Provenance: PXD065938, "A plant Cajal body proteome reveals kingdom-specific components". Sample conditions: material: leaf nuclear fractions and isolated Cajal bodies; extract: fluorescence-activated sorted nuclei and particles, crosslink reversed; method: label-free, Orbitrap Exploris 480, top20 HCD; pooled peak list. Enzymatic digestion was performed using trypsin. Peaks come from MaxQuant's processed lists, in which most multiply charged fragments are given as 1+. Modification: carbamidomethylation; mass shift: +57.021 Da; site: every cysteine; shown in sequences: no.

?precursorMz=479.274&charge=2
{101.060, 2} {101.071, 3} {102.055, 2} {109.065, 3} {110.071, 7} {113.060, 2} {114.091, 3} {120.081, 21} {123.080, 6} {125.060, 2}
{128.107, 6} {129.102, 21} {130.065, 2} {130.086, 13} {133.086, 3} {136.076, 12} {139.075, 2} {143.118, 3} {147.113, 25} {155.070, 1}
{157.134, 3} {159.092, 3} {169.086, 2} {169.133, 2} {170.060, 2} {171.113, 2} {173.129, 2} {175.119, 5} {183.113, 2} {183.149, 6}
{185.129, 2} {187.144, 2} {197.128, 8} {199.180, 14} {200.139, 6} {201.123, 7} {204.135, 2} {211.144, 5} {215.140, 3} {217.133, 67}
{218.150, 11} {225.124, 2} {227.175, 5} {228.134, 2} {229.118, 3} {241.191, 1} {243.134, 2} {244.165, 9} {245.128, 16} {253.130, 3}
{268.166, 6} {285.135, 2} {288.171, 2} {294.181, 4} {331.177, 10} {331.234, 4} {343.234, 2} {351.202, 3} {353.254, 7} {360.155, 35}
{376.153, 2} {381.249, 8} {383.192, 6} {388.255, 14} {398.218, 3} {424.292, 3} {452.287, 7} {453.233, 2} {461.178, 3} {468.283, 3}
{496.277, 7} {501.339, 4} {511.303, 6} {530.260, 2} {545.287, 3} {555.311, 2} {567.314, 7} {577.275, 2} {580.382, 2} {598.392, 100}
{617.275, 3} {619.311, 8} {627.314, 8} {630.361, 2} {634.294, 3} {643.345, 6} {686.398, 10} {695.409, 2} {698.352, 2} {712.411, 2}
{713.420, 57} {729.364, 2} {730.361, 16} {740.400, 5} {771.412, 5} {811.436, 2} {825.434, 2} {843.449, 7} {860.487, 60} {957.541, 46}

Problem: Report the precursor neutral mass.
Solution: Using (m/z − 1.00728) × 2, the mass is 956.533 Da.

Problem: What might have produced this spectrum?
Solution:
1. PFDPLGLAK, 0.99

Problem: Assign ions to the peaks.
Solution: 120.081 -> immonium F, 129.102 -> y(1)-H2O, 130.086 -> y(1)-NH3, 143.118 -> int LG-CO, 147.113 -> y(1), 157.134 -> int LA-CO, 171.113 -> int LG, 183.149 -> int PL-CO, 185.129 -> int LA, 200.139 -> y(2)-H2O, 201.123 -> y(2)-NH3, 211.144 -> int PL, 217.133 -> a(2), 218.150 -> y(2), 245.128 -> b(2), 268.166 -> int PLG, 331.234 -> y(3), 360.155 -> b(3), 381.249 -> int PLGL, 383.192 -> int DPLG, 388.255 -> y(4), 452.287 -> int PLGLA, 501.339 -> y(5), 598.392 -> y(6), 627.314 -> b(6), 695.409 -> y(7)-H2O, 713.420 -> y(7), 740.400 -> b(7), 811.436 -> b(8), 860.487 -> y(8), 957.541 -> parent

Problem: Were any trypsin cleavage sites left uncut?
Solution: The peptide contains none.

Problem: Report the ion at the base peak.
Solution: Peak m/z 598.392 -> y(6): the last 6 residues (PLGLAK), charge 1+.

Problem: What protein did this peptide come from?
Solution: Chlorophyll a-b binding protein, chloroplastic (LOC104230300, A0A1U7WVM1, Nicotiana sylvestris), residues 210 to 218; it is shared, with other genes numbering 1.

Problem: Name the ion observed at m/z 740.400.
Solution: The identity of the m/z 740.400 peak is b(7): the first 7 residues (PFDPLGL), charge 1+.